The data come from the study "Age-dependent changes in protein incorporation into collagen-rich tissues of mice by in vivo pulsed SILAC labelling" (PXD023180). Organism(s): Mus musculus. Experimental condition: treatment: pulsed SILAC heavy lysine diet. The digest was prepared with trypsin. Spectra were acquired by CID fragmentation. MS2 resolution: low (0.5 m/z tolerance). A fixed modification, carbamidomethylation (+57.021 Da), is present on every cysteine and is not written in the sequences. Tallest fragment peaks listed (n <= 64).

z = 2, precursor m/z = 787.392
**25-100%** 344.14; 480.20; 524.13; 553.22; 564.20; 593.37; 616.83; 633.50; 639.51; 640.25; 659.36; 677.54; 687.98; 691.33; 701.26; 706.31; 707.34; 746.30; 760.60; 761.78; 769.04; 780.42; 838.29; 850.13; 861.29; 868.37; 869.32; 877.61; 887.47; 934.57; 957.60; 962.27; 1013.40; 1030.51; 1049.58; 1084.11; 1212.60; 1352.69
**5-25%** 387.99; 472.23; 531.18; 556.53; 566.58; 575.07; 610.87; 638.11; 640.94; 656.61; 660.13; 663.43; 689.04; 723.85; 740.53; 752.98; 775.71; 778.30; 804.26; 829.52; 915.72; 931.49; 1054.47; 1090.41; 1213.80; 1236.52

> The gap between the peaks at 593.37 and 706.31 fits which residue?
Between the peaks lies a gap of 112.94, matching leucine or isoleucine (L/I), for which the residue mass is 113.08.

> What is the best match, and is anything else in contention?
M[+15.9949]LTYDPMLLFTGR (very high, 99%)

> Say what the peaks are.
480.20: y4
593.37: y5
706.31: y6
934.57: y8
1049.58: y9
1212.60: y10
640.25: b5
868.37: b7
344.14: b3-H2O
778.30: precursor-H2O 2+

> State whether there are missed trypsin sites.
No.

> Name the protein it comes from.
All-trans-retinol dehydrogenase [NAD(+)] ADH7 (Adh7, Q64437), residues 300 to 312.

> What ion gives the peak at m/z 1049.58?
The m/z 1049.58 peak is y9, meaning the last 9 residues (DPMLLFTGR), charge 1+.

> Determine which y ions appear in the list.
y4, y5, y6, y8, y9 and y10.